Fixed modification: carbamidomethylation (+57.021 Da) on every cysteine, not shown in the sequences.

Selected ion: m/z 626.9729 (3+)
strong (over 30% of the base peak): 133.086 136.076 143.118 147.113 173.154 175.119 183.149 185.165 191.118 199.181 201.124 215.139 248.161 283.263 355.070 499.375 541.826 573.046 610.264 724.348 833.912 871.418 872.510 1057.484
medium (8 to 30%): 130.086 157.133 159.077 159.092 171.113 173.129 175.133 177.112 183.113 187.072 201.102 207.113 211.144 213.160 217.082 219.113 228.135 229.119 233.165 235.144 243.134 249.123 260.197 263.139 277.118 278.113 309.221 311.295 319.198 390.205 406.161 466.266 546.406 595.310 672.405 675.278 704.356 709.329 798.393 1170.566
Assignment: AFYNNVLGEFEEFATK 0.90
Modified residues: none | Elemental formula: C88H123N19O27 | Mass error: +7.1 ppm | Cleavages seen: 11 of 15 | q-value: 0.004 | Organism: Porites lobata | Measured neutral mass: 1877.897 Da
Assignments: 130.086 = y1-NH3, 136.076 = immonium Y, 147.113 = y1, 191.118 = a2, 201.102 = b2-H2O, 219.113 = b2, 248.161 = y2, 319.198 = y3, 406.161 = internal-EFE, 466.266 = y4, 595.310 = y5, 610.264 = b5, 709.329 = b6, 724.348 = y6, 871.418 = y7, 1057.484 = y9, 1170.566 = y10

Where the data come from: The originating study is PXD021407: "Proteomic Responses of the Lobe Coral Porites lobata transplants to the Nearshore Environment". The sample derives from Porites lobata. Proteins were subjected to digestion with trypsin. The spectra come from Q Exactive, and fragmentation was by HCD.